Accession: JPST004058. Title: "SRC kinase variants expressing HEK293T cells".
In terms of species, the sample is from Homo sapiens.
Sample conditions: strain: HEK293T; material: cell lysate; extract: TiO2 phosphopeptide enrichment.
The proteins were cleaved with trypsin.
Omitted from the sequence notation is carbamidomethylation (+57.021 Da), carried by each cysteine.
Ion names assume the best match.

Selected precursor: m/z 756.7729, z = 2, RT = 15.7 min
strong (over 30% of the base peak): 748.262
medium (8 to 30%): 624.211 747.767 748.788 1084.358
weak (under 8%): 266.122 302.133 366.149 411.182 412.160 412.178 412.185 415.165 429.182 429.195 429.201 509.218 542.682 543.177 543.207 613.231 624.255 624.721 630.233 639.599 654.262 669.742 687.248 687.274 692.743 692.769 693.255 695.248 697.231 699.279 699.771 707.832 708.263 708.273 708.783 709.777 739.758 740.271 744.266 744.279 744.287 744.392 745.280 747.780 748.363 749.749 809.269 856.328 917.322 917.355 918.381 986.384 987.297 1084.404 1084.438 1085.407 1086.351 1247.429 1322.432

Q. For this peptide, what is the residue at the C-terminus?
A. Arginine (R).

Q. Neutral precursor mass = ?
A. The value is 1511.531 Da, the product of (m/z − 1.00728) and 2.

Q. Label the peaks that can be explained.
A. b2+ = 266.122, b3-H2O+ = 411.182, b3-NH3+ = 412.160, b3+ = 429.182, b4-NH3+ = 509.218, y8++ = 542.682, y9++ = 624.211, y4+ = 630.233, y5+ = 687.248, y10++ = 692.743, y6+ = 744.266, precursor-H2O++ = 747.767, precursor-NH3++ = 748.262, b6-NH3+ = 809.269, y7+ = 987.297, y8+ = 1084.358, y9+ = 1247.429

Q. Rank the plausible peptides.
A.
- QHYPY[Phospho]GGPY[Phospho]DR (prob. 99%)

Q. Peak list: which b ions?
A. b2 and b3.

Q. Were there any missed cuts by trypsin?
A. None present.

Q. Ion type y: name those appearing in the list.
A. y4, y5, y6, y7, y8, y9 and y10.

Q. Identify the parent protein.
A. AT-rich interactive domain-containing protein 1A (ARID1A, O14497), residues 1277 to 1287.